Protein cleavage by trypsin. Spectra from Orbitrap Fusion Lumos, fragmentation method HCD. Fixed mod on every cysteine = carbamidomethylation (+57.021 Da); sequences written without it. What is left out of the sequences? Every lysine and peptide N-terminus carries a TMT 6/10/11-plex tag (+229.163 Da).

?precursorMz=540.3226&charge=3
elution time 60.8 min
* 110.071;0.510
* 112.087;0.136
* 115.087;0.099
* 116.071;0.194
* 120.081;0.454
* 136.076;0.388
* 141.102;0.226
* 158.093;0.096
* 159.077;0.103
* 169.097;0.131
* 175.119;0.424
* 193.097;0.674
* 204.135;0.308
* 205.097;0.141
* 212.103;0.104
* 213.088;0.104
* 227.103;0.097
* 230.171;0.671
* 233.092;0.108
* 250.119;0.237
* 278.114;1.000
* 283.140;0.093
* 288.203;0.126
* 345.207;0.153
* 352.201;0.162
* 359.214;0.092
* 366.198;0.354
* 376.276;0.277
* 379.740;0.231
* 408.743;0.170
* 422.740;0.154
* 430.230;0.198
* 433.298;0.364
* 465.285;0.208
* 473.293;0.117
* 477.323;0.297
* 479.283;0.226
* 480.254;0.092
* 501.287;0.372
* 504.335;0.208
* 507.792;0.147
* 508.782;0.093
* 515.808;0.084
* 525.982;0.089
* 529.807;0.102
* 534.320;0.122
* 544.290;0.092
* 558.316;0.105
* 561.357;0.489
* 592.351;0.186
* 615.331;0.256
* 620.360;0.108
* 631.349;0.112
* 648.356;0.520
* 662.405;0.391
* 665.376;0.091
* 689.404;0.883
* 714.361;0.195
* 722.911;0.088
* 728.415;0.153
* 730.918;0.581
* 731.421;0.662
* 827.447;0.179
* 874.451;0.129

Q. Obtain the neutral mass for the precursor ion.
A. 1617.946 Da = 3 × (m/z − 1.00728).

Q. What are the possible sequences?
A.
  SREELLTGAGK: secure, 99%

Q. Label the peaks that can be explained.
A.
230.171: cleaved tag
561.357: y(4)
662.405: y(5)
433.298: y(2)
366.198: b(4)++
376.276: y(1)
479.283: b(6)++
504.335: y(3)
714.361: b(4)-NH3
827.447: b(5)-NH3
422.740: b(5)++
112.087: imm(R-NH3)
534.320: p-H2O+++
558.316: b(8)++
529.807: b(7)++

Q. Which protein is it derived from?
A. NADH-quinone oxidoreductase subunit J (Synpcc7942_1345, Q31NJ4), residues 190 to 200; number of other genes with the same peptide: 1.

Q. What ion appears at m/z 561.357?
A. At m/z 561.357: y(4), corresponding to the last 4 residues (GAGK), charge 1+.

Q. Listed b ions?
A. b4, b5, b6, b7 and b8.

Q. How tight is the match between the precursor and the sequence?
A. The expected m/z is 540.3225, making the error +0.3 ppm.